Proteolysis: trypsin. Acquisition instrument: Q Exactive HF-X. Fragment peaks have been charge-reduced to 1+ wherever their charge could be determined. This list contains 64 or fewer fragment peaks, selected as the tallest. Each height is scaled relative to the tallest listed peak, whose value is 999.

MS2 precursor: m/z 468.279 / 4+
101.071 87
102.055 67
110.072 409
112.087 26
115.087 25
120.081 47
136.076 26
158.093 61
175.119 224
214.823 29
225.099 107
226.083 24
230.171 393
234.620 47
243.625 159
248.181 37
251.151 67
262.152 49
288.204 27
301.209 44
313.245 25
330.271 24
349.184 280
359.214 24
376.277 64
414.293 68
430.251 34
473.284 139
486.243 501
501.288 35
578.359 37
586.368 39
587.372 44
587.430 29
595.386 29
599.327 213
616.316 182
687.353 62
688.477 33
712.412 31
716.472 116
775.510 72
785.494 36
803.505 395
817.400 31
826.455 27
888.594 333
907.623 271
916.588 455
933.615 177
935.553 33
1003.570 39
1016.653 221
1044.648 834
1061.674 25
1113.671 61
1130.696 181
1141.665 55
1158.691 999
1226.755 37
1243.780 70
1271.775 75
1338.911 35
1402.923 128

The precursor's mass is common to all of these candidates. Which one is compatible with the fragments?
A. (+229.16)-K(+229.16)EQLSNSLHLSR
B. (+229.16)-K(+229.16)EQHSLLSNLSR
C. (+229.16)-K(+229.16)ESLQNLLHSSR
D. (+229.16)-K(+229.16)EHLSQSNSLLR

C, (+229.16)-K(+229.16)ESLQNLLHSSR. Totals of matched b and y ions: 8 for A, 4 for B, 15 for C and 4 for D.

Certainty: 99%
Peak identities: 175.119 (y1), 262.152 (y2), 349.184 (y3), 486.243 (y4), 243.625 (y4++), 599.327 (y5), 712.412 (y6), 826.455 (y7), 587.430 (b1), 716.472 (b2), 803.505 (b3), 916.588 (b4), 1044.648 (b5), 1158.691 (b6), 1271.775 (b7), 158.093 (y1-NH3), 234.620 (y4-H2O++), 785.494 (b3-H2O), 1141.665 (b6-NH3), 688.477 (a2), 775.510 (a3), 888.594 (a4), 1016.653 (a5), 1130.696 (a6), 1243.780 (a7), 935.553 (precursor++), 225.099 (internal HS), 251.151 (internal LH), 101.071 (imm(Q)), 102.055 (imm(E)), 110.072 (imm(H)), 112.087 (imm(R-NH3)), 230.171 (cleaved tag)